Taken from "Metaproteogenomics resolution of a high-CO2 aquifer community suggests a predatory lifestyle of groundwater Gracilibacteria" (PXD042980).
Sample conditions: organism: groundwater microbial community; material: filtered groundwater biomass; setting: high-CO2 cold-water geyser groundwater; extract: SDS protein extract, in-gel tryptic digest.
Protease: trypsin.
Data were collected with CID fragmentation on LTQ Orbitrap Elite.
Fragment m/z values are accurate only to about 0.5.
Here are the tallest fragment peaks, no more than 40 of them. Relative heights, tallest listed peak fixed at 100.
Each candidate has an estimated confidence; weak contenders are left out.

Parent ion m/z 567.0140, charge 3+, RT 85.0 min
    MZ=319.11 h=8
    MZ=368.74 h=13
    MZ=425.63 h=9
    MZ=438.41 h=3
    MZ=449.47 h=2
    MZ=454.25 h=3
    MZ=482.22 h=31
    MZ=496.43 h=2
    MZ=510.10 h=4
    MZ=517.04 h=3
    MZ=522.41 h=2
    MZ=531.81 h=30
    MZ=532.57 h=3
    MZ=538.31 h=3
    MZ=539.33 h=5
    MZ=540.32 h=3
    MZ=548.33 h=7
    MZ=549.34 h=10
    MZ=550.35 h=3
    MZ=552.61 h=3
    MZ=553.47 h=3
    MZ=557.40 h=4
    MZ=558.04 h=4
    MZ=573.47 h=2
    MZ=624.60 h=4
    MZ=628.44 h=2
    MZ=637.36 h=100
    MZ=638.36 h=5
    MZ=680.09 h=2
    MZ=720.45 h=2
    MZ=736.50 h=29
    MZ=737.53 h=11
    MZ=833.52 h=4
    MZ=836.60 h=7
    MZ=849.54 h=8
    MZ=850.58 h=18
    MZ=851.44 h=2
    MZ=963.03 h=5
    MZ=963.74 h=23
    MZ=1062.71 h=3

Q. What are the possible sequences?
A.
  IINIVALLIVPVM(+15.99)M(+15.99)K (prob. 99%)

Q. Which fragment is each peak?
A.
637.36: y5
482.22: y8++ or b9++
531.81: b10++
736.50: y6
963.74: b9
850.58: b8
368.74: y6++
425.63: y7++ or b8++
319.11: y5++
849.54: y7
638.36: y5 isotope
624.60: b6
538.31: y9++
454.25: b4
1062.71: b10
680.09: y12++
851.44: b8 isotope